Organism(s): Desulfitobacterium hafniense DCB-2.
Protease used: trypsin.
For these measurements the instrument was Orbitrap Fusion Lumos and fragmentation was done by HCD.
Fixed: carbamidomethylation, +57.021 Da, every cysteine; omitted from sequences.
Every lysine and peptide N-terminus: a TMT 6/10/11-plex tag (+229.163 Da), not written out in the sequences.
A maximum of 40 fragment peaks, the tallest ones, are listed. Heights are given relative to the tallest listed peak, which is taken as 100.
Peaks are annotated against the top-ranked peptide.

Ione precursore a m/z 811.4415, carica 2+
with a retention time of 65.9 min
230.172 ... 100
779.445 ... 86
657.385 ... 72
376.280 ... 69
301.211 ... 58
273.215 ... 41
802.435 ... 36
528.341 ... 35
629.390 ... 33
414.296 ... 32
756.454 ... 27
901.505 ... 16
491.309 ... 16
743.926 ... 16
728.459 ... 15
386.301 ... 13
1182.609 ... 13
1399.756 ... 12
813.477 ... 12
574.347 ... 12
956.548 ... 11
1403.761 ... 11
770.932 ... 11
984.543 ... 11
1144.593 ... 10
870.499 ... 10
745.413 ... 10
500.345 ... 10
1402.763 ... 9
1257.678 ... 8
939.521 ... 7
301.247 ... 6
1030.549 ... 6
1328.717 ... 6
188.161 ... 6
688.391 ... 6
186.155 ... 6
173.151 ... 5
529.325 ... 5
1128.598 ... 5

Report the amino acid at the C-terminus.
Lysine, written K.

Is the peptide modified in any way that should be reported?
Yes, the peptide has oxidation on M9.

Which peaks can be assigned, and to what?
376.280 y1 +K, 491.309 y2 +D, 301.211 b1 +A, 414.296 b2 +L, 528.341 b3 +N, 657.385 b4 +E, 756.454 b5 +V, 813.477 b6 +G, 870.499 b7 +G, 984.543 b8 +N, 574.347 y3-CH4SO, 688.391 y4-CH4SO, 745.413 y5-CH4SO, 901.505 y7-CH4SO, 1030.549 y8-CH4SO, 1144.593 y9-CH4SO, 1257.678 y10-CH4SO, 1182.609 b10-CH4SO, 273.215 a1, 386.301 a2, 500.345 a3, 629.390 a4, 728.459 a5, 956.548 a8, 779.445 precursor-CH4SO++, 802.435 precursor-H2O++, 230.172 whole tag

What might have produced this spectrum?
ALNEVGGNM[+15.9949]DK - almost certain

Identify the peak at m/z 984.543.
That's b8 at m/z 984.543, in other words the first 8 residues (ALNEVGGN), charge 1+.

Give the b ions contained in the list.
b1, b2, b3, b4, b5, b6, b7 and b8.

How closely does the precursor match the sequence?
The computed m/z is 811.4346; the error is therefore +8.5 ppm.

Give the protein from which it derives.
Elongation factor Ts (tsf, B8FRG4), residues 26 to 36.